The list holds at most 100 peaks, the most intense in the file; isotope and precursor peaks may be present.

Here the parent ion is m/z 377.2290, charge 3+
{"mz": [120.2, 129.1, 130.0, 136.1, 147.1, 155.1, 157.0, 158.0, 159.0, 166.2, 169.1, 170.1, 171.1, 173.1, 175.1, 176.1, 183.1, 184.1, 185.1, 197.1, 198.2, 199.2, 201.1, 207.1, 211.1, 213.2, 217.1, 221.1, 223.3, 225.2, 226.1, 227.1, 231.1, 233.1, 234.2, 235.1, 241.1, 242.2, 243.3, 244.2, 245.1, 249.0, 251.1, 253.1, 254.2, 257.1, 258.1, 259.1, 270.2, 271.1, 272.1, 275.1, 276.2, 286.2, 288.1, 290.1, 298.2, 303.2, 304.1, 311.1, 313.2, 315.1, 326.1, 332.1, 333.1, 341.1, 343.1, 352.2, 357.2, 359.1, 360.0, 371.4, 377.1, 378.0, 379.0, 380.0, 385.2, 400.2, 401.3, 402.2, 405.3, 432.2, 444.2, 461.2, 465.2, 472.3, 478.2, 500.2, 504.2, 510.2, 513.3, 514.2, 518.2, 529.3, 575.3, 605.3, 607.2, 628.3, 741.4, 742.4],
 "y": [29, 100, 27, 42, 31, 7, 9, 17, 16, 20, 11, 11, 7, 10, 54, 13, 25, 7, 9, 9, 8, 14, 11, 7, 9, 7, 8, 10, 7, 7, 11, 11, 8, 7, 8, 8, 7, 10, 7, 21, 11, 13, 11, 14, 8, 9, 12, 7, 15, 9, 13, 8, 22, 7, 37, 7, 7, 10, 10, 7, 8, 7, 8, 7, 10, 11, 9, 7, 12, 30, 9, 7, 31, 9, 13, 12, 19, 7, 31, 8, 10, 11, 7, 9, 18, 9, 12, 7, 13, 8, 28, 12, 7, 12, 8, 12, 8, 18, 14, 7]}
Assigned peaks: y1 = 175.1, y2 = 288.1, y3 = 401.3, y4^2 = 258.1, y5 = 628.3, y6 = 741.4, b8^2 = 478.2, y1-H2O = 157.0, y1-NH3 = 158.0, y2-H2O = 270.2, b2-NH3 = 225.2, y3 13C = 402.2, y6 13C = 742.4
Putative peptide: LQM[+15.9949]LINLLR, 99%
Modified residues: oxidation on M3 | Elemental formula: C50H92N14O13S | Calculated monoisotopic mass: 1128.6689 Da | Precursor mass error: -3.3 ppm | Share of listed intensity explained: 18% | Cleavages seen: 6 of 8 | Observed mass: 1128.665 Da

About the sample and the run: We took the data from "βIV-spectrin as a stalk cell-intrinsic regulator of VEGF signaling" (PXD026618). The specimen is from Mus musculus. The sample: material: endothelial cells. The instrument in this experiment was Orbitrap Fusion Lumos. Fragments were measured at unit resolution, so match them within 0.5 m/z.